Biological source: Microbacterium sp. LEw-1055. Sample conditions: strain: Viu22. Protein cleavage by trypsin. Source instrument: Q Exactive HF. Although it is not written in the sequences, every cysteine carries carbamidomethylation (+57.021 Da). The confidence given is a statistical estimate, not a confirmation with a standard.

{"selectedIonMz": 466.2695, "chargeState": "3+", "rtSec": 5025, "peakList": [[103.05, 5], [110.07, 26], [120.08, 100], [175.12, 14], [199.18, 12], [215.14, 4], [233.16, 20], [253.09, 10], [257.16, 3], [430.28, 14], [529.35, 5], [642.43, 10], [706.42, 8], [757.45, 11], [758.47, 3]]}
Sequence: FLLEHDLVGVVR
How sure: highly likely, 90%
Also possible: none
PTMs: none
Precursor mass error: -0.5 ppm
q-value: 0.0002
Precursor neutral mass: 1395.787 Da
Order taken from the database: F1-H5, G9-V11
Labelled peaks: Imm-H 110.07, Imm-F 120.08, y1 175.12, a2 233.16, int(HD) 253.09, y2-NH3 257.16, y4 430.28, y5 529.35, y6 642.43, y7 757.45